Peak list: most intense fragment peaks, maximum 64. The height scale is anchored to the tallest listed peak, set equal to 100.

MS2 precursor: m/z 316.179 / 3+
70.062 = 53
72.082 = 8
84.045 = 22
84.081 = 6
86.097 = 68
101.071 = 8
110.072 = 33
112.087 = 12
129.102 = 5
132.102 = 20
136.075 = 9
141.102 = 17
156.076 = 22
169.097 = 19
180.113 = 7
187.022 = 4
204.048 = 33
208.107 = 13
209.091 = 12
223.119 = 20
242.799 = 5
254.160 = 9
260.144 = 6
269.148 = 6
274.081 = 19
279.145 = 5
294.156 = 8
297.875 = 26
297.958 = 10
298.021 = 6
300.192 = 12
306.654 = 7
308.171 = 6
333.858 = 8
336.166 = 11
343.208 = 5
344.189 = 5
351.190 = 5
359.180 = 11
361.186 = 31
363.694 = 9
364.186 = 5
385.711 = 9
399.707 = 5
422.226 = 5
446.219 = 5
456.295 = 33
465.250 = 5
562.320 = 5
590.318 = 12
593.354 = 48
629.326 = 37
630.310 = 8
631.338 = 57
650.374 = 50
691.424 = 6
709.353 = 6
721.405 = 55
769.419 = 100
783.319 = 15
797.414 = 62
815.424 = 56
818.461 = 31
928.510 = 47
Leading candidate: QPAGHRPAL
Confidence in the match: high, 99%
Not ruled out: none close
Modifications: none; Theoretical neutral mass: 945.5144 Da; Matched intensity: 53%; Protein's organism: Homo sapiens
Fragment matches:
84.045  Imm-Q-NH3
86.097  Imm-L/I
101.071  a1
110.072  Imm-H
112.087  Imm-R-NH3
132.102  y1
141.102  internal PA-CO
169.097  internal PA
208.107  b2-H2O
209.091  b2-NH3
254.160  internal RP
279.145  b3-H2O
300.192  y3
336.166  b4-H2O
351.190  internal GHR
363.694  b7-H2O(2+)
364.186  b7-NH3(2+)
399.707  b8-NH3(2+)
422.226  internal AGHR
456.295  y4
593.354  y5
629.326  b6-H2O
630.310  b6-NH3
650.374  y6
721.405  y7
797.414  b8-H2O
815.424  b8
818.461  y8

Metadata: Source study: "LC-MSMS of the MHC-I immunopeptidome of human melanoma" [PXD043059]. The specimen is from Homo sapiens. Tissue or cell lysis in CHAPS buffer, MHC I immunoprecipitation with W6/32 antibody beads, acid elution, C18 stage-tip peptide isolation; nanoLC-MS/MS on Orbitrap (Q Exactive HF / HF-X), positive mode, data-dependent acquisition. Sample details: extract: MHC class I immunoprecipitated peptides. No digest: the peptides were measured without adding a protease.